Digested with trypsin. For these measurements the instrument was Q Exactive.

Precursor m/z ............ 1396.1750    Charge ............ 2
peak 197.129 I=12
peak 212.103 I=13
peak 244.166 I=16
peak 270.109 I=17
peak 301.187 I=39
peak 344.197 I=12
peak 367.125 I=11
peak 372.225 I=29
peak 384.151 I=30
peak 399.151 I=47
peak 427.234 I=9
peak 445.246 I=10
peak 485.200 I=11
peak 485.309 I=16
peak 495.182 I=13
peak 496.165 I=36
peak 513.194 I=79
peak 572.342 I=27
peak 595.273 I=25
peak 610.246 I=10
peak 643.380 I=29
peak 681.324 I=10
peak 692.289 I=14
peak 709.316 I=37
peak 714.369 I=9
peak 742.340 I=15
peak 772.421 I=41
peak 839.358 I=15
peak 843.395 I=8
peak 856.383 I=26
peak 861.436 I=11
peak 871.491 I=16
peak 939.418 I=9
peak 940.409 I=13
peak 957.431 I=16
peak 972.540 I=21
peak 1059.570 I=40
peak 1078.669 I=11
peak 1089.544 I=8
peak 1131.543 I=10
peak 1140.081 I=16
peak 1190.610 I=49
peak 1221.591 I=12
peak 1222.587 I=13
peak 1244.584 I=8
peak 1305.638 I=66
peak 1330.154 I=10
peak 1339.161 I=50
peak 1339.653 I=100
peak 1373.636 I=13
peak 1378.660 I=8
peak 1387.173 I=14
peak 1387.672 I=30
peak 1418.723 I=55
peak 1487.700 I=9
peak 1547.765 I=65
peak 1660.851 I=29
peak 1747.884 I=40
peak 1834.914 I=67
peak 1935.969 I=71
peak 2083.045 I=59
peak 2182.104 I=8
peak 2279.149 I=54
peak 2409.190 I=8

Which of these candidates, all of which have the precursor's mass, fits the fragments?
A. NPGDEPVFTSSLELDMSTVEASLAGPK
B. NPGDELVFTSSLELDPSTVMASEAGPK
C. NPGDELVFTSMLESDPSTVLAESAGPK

Select A (NPGDEPVFTSSLELDMSTVEASLAGPK). Matched b and y fragment ions: 32 for A, 9 for B and 14 for C.

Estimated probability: 0.99
Peak identities: [(1339.653, "y26++ iso1"), (513.194, "b5"), (1935.969, "y19"), (1834.914, "y18"), (1305.638, "y13"), (1547.765, "y15"), (2083.045, "y20"), (1418.723, "y14"), (2279.149, "y22"), (1339.161, "y26++"), (1190.610, "y12"), (399.151, "int(PGDE)"), (772.421, "y8"), (1747.884, "y17"), (1059.570, "y11"), (301.187, "y3"), (709.316, "b7"), (496.165, "b5-NH3"), (1387.672, "prec-NH3++"), (384.151, "b4"), (643.380, "y7"), (1660.851, "y16"), (372.225, "y4"), (572.342, "y6"), (856.383, "b8"), (595.273, "int(PGDEPV)"), (972.540, "y10"), (270.109, "int(PGD)"), (957.431, "b9"), (871.491, "y9"), (1140.081, "y22++"), (485.309, "y5"), (244.166, "y2"), (839.358, "b8-NH3"), (692.289, "b7-NH3"), (1387.173, "prec-H2O++"), (212.103, "b2"), (940.409, "b9-NH3"), (495.182, "b5-H2O"), (1373.636, "b13"), (197.129, "int(PV)"), (344.197, "int(PVF)"), (367.125, "b4-NH3"), (485.200, "a5"), (445.246, "int(PVFT)"), (610.246, "b6"), (681.324, "a7"), (1330.154, "y26-H2O++"), (939.418, "b9-H2O"), (2182.104, "y21"), (1244.584, "b12")]